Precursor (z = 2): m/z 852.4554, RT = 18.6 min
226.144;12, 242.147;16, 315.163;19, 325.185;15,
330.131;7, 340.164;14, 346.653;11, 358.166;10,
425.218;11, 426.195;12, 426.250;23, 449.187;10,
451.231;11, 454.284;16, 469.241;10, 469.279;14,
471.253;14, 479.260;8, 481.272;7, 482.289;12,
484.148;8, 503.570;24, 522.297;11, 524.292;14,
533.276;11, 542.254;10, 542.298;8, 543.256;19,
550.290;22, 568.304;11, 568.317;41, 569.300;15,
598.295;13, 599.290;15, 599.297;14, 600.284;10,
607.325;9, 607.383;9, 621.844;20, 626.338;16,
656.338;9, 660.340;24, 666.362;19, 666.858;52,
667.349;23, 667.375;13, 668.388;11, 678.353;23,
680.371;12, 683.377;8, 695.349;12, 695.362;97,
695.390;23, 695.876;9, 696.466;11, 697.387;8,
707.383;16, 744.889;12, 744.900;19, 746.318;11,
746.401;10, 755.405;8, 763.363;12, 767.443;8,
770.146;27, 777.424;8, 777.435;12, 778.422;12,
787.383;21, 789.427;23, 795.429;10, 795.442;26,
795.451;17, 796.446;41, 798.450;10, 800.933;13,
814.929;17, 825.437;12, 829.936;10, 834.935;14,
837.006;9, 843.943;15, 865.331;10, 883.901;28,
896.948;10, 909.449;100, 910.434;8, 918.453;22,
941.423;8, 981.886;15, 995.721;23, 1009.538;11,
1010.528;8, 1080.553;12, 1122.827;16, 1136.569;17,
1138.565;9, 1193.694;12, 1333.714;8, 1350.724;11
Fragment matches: 358.166 is y4, 542.254 is y6, 599.290 is y7, 909.449 is y10, 1136.569 is y13, 666.858 is y15^2, 695.362 is y16^2, 744.900 is y17^2, 315.163 is b4, 469.241 is b6, 568.304 is b7, 795.442 is b10, 814.929 is b19^2, 451.231 is b6-18, 550.290 is b7-18, 607.325 is b8-18, 678.353 is b9-18, 777.424 is b10-18, 621.844 is b15-17^2, 767.443 is a10, 843.943 is parent-17^2, 325.185 is int(PVGA), 481.272 is int(PVGAVG)
Hits:
1) AGSVGPVGAVGPRGPSGPQG, highly likely
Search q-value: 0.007
Protein match: Collagen alpha-2(I) chain (Col1a2, Q01149)
Species: Mus musculus
Precursor neutral mass: 1702.896 Da
Order taken from the database: A1-S3, G8-V10, G11-R13, P15-S16, G17-Q19

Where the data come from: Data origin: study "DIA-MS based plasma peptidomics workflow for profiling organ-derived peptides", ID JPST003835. The sample was taken from Mus musculus. Recorded for this sample: material: plasma; extract: endogenous peptide extract. Note that the peptides were measured with no protease digestion. Source instrument: timsTOF HT.